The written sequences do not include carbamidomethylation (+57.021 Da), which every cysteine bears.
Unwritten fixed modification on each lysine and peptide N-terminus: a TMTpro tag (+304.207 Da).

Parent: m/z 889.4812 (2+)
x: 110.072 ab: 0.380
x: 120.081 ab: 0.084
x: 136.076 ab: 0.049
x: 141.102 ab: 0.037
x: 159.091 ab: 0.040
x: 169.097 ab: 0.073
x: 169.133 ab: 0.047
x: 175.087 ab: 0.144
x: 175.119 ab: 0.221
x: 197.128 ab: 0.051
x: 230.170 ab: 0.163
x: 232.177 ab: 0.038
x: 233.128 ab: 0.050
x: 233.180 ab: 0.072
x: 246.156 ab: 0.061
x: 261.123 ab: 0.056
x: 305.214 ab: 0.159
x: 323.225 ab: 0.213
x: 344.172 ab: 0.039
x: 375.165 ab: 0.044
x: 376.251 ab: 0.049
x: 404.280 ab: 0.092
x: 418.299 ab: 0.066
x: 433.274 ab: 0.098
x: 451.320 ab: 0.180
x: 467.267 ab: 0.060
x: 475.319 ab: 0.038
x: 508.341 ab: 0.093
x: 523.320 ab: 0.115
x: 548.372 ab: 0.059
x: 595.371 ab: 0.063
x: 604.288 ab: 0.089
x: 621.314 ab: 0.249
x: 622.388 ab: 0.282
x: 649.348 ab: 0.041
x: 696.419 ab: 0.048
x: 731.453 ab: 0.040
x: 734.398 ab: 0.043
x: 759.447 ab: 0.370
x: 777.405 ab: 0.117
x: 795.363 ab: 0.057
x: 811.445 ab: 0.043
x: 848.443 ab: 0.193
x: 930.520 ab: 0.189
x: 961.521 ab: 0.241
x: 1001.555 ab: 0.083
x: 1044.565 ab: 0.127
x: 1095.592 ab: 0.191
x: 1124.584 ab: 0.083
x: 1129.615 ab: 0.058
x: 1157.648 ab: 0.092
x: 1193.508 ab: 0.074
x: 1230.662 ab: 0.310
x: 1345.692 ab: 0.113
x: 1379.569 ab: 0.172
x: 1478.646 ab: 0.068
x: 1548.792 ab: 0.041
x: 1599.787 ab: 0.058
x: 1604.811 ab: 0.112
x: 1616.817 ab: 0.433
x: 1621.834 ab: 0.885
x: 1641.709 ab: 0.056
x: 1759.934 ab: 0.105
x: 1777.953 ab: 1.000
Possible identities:
1. QDTQAPVIPYWR, probability 0.99
Modified residues: only the fixed ones | Formula: C76[13C]7H125N19[15N]2O22 | Calculated monoisotopic mass: 1776.9484 Da | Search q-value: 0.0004 | From protein: Nuclear pore complex protein Nup205 (NUP205, A0A9F2R7A7) | Position in protein: 1505-1516 | Organism: Python bivittatus | Observed mass: 1776.948 Da
Fragment matches: y1 at 175.119 | y4 at 621.314 | y5 at 734.398 | y7 at 930.520 | y8 at 1001.555 | y9 at 1129.615 | y10 at 1230.662 | y11 at 1345.692 | b1 at 433.274 | b3 at 649.348 | b4 at 777.405 | b5 at 848.443 | b7 at 1044.565 | b8 at 1157.648 | y2-NH3 at 344.172 | y4-NH3 at 604.288 | precursor at 1777.953 | imm(Y) at 136.076 | imm(W) at 159.091 | intact tag at 305.214

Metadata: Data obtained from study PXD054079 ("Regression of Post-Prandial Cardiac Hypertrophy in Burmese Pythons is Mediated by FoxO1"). Sample from Python bivittatus. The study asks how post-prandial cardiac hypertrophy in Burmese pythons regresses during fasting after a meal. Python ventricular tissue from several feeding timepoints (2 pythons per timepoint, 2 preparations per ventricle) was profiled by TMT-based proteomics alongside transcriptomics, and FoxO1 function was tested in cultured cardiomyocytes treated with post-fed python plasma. The sample: material: heart ventricle tissue; mixed: pooled feeding timepoints (TMT multiplex). Peptides were generated by digestion with trypsin. What were the spectra measured on? Q Exactive HF-X. Fragments with a clear isotope pattern were recalculated as singly charged ions.